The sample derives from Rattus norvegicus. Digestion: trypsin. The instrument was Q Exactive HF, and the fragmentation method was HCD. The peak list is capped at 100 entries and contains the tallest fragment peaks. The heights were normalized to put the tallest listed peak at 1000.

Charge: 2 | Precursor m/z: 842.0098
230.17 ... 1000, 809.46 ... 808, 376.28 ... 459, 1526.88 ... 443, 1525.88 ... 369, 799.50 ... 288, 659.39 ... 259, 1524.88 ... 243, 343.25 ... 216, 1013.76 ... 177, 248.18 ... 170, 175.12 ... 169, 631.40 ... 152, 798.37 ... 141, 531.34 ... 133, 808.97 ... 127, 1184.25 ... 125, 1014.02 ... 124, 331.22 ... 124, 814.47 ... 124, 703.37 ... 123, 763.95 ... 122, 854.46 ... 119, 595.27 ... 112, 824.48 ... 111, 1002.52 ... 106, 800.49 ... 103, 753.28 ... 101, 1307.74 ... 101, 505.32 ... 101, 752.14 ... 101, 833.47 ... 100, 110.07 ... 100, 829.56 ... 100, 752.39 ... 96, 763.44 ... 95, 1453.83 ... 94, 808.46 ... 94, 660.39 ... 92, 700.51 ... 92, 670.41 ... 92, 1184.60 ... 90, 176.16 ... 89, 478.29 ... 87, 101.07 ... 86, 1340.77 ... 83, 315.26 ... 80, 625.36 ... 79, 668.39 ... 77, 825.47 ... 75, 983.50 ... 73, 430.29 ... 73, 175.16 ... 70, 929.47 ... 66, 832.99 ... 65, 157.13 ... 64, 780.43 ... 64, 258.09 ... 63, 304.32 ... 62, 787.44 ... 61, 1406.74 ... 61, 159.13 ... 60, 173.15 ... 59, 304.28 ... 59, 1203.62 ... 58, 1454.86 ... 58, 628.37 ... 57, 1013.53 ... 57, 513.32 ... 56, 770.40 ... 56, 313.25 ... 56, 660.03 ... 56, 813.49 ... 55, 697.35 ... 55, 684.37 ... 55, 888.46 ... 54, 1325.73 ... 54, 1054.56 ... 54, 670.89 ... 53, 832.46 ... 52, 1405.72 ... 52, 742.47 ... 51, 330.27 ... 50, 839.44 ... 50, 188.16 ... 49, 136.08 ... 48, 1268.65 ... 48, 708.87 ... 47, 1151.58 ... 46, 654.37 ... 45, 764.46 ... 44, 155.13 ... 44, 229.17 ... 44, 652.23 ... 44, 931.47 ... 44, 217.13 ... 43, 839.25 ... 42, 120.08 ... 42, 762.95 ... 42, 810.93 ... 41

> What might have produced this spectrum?
[TMT6plex]-IK[TMT6plex]EWYEK[TMT6plex] (near certain, 99%)

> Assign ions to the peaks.
immonium Y	136.08
cleaved tag	230.17
a1	315.26
b1	343.25
y1	376.28
y2	505.32
b6++	654.37
y3	668.39
y6++	670.89
b2	700.51
b3	829.56
precursor-H2O++	832.99
y4	854.46
y5	983.50
b6	1307.74
y6	1340.77